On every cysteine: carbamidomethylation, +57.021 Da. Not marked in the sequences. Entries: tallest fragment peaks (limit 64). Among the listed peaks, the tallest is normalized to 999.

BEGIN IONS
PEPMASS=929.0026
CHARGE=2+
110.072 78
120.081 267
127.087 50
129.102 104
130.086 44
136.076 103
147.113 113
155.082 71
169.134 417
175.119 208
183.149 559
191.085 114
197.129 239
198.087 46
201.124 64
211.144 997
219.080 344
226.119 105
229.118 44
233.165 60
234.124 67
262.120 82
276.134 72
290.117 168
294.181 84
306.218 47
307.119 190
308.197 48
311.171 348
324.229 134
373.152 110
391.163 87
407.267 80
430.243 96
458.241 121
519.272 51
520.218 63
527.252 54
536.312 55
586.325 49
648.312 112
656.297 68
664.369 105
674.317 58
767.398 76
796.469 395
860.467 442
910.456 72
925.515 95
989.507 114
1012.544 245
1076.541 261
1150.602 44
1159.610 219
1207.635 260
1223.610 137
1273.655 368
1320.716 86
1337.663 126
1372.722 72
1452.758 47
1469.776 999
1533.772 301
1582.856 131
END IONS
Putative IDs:
  IPIPVNFSEPLSM[Oxidation]LQR (confidence 0.99)
Modified residues: oxidation on M13
Formula: C84H137N21O24S
Calculated monoisotopic mass: 1855.9866 Da
Explained intensity: 63%
Bonds covered: 8 of 15
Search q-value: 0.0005
Residues whose order the peaks leave open: I1-P2, P4-V5, P10-Q15
Peaks accounted for: 120.081 (F immonium) | 175.119 (y1) | 183.149 (a2) | 211.144 (b2) | 306.218 (b3-H2O) | 308.197 (internal PIP) | 311.171 (internal PVN) | 324.229 (b3) | 407.267 (internal PIPV) | 458.241 (internal PVNF) | 674.317 (internal PVNFSE) | 767.398 (y13(2+)) | 796.469 (y7-CH4SO) | 860.467 (y7) | 925.515 (y8-CH4SO) | 989.507 (y8) | 1012.544 (y9-CH4SO) | 1076.541 (y9) | 1159.610 (y10-CH4SO) | 1223.610 (y10) | 1273.655 (y11-CH4SO) | 1337.663 (y11) | 1372.722 (y12-CH4SO) | 1469.776 (y13-CH4SO) | 1533.772 (y13) | 1582.856 (y14-CH4SO)

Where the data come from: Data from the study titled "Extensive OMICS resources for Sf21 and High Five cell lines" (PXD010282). Species listed for the study: Spodoptera frugiperda and Trichoplusia ni. Sample details: strain: Sf21; material: cells; extract: tryptic peptides, high pH reversed-phase prefractionated; method: MaxQuant Andromeda peak list, HCD FTMS. The proteins were cleaved with trypsin. Fragment peaks have been charge-reduced to 1+ wherever their charge could be determined.